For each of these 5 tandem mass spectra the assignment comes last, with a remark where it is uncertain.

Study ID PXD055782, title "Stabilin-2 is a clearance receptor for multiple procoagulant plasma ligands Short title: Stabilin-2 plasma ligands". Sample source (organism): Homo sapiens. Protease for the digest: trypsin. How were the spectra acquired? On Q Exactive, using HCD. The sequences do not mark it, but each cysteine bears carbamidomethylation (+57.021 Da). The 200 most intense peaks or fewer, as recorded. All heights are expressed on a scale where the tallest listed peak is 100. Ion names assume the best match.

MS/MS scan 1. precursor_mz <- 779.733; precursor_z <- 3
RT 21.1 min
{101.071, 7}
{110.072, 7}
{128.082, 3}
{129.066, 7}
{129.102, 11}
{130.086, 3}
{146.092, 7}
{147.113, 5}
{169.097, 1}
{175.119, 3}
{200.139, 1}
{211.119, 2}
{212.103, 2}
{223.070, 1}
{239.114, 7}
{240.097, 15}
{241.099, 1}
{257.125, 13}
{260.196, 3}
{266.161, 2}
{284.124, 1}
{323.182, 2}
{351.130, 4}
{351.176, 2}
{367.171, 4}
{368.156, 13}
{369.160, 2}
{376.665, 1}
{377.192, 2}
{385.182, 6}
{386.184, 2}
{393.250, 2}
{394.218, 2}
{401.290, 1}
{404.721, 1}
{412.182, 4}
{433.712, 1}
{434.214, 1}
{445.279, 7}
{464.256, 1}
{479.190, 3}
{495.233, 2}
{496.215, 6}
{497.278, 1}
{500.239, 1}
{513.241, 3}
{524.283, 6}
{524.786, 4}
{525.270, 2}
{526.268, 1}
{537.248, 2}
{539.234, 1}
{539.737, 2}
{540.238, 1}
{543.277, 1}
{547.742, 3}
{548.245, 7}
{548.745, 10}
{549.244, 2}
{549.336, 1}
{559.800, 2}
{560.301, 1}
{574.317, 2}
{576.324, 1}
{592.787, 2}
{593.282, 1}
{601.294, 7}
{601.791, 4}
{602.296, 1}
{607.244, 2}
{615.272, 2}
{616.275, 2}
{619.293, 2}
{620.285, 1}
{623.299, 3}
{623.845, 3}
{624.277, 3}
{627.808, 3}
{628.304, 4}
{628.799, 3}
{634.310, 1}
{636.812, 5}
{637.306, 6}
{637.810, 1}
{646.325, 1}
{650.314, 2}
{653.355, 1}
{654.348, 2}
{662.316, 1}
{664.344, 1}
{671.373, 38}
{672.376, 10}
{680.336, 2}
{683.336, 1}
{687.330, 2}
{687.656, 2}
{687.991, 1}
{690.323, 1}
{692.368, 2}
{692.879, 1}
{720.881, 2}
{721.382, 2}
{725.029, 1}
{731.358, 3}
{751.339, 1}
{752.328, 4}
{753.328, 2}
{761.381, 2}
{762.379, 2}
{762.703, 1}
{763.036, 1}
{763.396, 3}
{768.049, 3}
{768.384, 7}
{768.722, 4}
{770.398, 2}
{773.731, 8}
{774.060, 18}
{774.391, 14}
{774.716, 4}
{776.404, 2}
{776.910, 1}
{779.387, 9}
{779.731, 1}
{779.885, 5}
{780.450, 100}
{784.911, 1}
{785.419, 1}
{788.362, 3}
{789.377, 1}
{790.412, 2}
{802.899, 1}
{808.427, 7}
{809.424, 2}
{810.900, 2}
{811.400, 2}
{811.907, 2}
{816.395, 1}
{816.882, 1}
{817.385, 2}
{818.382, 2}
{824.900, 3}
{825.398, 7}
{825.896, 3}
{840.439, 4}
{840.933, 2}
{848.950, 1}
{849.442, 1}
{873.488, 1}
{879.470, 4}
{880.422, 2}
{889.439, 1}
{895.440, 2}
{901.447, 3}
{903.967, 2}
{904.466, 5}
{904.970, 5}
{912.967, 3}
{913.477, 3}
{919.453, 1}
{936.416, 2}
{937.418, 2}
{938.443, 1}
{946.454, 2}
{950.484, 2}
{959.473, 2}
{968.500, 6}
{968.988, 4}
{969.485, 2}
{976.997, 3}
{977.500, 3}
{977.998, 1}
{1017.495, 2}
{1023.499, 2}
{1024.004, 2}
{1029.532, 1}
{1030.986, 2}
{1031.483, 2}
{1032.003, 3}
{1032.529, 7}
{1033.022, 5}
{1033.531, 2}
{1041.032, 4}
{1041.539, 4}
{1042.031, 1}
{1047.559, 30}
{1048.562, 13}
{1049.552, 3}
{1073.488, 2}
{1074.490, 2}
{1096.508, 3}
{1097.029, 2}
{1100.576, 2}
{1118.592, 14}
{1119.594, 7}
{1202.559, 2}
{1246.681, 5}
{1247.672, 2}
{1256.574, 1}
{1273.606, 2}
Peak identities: y1+ = 147.113, y2+ = 260.196, y4+ = 445.279, y5+ = 574.317, y6+ = 671.373, y7+ = 808.427, y7++ = 404.721, y8+ = 879.470, y9+ = 950.484, y10+ = 1047.559, y10++ = 524.283, y11+ = 1118.592, y11++ = 559.800, y12+ = 1246.681, y12++ = 623.845, y13++ = 692.368, y14++ = 720.881, y15++ = 784.911, y16++ = 848.950, y17++ = 912.967, y18++ = 976.997, y19++ = 1041.032, b2+ = 257.125, b3+ = 385.182, b4+ = 513.241, y1-H2O+ = 129.102, y1-NH3+ = 130.086, y6-H2O+ = 653.355, y6-NH3+ = 654.348, y7-H2O+ = 790.412, y10-H2O+ = 1029.532, y11-H2O+ = 1100.576, y15-NH3++ = 776.404, y16-NH3++ = 840.439, y17-H2O++ = 903.967, y17-NH3++ = 904.466, y18-NH3++ = 968.500, y19-NH3++ = 1032.529, b2-H2O+ = 239.114, b2-NH3+ = 240.097, b3-H2O+ = 367.171, b3-NH3+ = 368.156, b4-H2O+ = 495.233, b4-NH3+ = 496.215, b5-H2O+ = 623.299, b5-NH3+ = 624.277, b6-H2O+ = 751.339, b6-NH3+ = 752.328, b8-H2O+ = 936.416, b9-H2O+ = 1073.488, b9-H2O++ = 537.248, b10-NH3+ = 1202.559, b10-H2O++ = 601.294, b11-NH3+ = 1273.606, b11-H2O++ = 636.812, b11-NH3++ = 637.306, b15-H2O++ = 824.900, b15-NH3++ = 825.398, b17-NH3++ = 938.443, b19-NH3++ = 1030.986, a1+ = 101.071, precursor-H2O+++ = 773.731, precursor-NH3+++ = 774.060, precursor+++ = 779.731, internal AP = 169.097, internal KA = 200.139, internal HK = 266.161, internal PEG = 284.124, internal GHK = 323.182, internal PAAH = 377.192, internal GHKA = 394.218, internal PEGQ = 412.182, Imm-H = 110.072, b2-NH3+ isotope = 241.099, b3-NH3+ isotope = 369.160, b3+ isotope = 386.184, y10++ isotope = 524.786, y11++ isotope = 560.301, b10-H2O++ isotope = 601.791, b10-H2O++ 2nd isotope = 602.296, b11-NH3++ isotope = 637.810, y6+ isotope = 672.376, y14++ isotope = 721.382, b6-NH3+ isotope = 753.328, precursor-NH3+++ isotope = 774.391, y15-NH3++ isotope = 776.910, y15++ isotope = 785.419, y7+ isotope = 809.424, b15-NH3++ isotope = 825.896, y17-NH3++ isotope = 904.970, b8-H2O+ isotope = 937.418, y18++ isotope = 977.500, y18++ 2nd isotope = 977.998, b19-NH3++ isotope = 1031.483, y19-NH3++ isotope = 1033.022, y19-NH3++ 2nd isotope = 1033.531, y19++ isotope = 1041.539, y10+ isotope = 1048.562, b9-H2O+ isotope = 1074.490, y11+ isotope = 1119.594
Plausible peptides:
* QQQQQQQGHKAPAAHPEGQLK	high, 99%
Modified residues: none; Calculated monoisotopic mass: 2336.1734 Da; Intensity explained: 59%; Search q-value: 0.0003

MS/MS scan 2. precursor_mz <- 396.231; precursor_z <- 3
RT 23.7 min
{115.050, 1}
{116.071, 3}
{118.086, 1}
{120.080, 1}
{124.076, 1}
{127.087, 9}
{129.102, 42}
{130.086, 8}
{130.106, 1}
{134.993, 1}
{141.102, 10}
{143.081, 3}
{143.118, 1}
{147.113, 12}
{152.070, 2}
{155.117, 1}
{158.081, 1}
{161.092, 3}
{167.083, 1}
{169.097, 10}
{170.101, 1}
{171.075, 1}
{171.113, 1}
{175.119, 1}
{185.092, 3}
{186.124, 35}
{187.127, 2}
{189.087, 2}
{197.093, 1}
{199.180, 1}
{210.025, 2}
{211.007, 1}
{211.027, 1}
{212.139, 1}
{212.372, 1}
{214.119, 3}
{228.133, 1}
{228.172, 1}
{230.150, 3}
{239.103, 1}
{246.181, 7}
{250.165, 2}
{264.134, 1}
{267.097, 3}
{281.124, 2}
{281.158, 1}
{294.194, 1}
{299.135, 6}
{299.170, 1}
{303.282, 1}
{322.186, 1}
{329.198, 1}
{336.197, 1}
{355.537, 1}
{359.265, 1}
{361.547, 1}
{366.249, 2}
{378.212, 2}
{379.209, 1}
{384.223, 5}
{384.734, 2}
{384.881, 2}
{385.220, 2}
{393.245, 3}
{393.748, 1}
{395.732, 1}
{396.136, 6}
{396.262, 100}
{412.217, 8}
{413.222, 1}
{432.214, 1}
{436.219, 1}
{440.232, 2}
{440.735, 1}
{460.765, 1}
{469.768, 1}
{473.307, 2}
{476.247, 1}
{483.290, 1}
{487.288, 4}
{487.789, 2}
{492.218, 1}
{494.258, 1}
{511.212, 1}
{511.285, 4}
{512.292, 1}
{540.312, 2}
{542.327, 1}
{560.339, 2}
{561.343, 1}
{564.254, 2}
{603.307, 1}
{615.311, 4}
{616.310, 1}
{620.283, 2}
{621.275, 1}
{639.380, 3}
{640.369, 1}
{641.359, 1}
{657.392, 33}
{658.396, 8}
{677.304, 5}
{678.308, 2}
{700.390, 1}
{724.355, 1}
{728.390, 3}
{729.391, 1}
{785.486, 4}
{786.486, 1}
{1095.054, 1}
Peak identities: y1+ = 147.113, y2+ = 246.181, y3+ = 359.265, y4+ = 473.307, y5+ = 560.339, y6+ = 657.392, y6++ = 329.198, y7+ = 785.486, y7++ = 393.245, y9++ = 487.288, b2+ = 214.119, y1-H2O+ = 129.102, y1-NH3+ = 130.086, y2-H2O+ = 228.172, y5-H2O+ = 542.327, y6-H2O+ = 639.380, y6-NH3+ = 640.369, y7-NH3++ = 384.734, b2-NH3+ = 197.093, a2+ = 186.124, internal PSN-H2O = 281.124, internal PSN = 299.135, internal PSNI = 412.217, internal PSNIV = 511.285, y1-H2O+ isotope = 130.106, a2+ isotope = 187.127, y7++ isotope = 393.748, internal PSNI isotope = 413.222, y9++ isotope = 487.789, internal PSNIV isotope = 512.292, y5+ isotope = 561.343, y6+ isotope = 658.396, y7+ isotope = 786.486
Plausible peptides:
* NVSTKPSNIVK	high, 99%
Modified residues: none; Calculated monoisotopic mass: 1185.6717 Da; Intensity explained: 46%; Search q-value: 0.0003

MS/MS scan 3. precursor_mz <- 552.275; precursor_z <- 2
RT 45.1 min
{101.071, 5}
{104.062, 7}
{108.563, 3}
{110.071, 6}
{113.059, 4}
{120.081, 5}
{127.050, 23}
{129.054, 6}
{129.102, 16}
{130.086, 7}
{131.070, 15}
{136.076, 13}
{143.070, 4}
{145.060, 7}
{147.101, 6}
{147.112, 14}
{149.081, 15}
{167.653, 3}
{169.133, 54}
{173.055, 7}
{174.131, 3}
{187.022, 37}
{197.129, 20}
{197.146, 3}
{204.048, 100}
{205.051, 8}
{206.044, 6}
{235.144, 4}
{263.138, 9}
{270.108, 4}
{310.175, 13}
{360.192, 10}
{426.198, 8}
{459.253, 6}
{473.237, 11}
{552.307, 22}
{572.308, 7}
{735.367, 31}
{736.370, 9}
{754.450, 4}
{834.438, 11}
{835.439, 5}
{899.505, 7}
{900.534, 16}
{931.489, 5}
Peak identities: y1+ = 147.112, y2+ = 310.175, y3+ = 473.237, y4+ = 572.308, y5+ = 735.367, y6+ = 834.438, y7+ = 931.489, b2+ = 173.055, b3+ = 270.108, y1-H2O+ = 129.102, y1-NH3+ = 130.086, a2+ = 145.060, internal PVY = 360.192, internal YVY = 426.198, Imm-Y = 136.076, y5+ isotope = 736.370, y6+ isotope = 835.439
Plausible peptides:
* GDPVYVYYK	high, 99%
Modified residues: none; Calculated monoisotopic mass: 1102.5335 Da; Intensity explained: 30%; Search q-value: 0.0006

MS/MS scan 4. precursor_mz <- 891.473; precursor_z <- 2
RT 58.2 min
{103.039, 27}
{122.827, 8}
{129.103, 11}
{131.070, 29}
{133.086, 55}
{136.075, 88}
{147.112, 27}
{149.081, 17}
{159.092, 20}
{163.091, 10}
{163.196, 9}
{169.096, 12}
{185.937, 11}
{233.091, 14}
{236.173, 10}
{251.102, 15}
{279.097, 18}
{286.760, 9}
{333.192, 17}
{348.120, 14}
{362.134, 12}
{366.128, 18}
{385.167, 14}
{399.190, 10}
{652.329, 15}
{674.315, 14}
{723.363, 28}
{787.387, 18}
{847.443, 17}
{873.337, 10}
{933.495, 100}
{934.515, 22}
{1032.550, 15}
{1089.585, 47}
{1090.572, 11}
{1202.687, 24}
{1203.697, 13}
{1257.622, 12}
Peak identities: y1+ = 147.112, y5+ = 652.329, y6+ = 723.363, y8+ = 933.495, y9+ = 1032.550, y10+ = 1089.585, y11+ = 1202.687, b2+ = 251.102, y1-H2O+ = 129.103, b2-H2O+ = 233.091, b3-H2O+ = 362.134, internal YD = 279.097, internal PIAYDN = 674.315, Imm-Y = 136.075, y11+ isotope = 1203.697
Plausible peptides:
* YSESLLGVPIAYDNIK	fairly high, 90%
Modified residues: none; Calculated monoisotopic mass: 1780.9247 Da; Intensity explained: 54%; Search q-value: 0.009

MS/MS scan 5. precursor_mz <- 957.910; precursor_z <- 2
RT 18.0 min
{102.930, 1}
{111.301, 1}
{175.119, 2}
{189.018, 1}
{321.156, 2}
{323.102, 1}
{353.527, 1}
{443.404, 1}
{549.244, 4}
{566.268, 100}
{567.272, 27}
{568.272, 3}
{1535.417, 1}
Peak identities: no ion series assigned
Plausible peptides: none found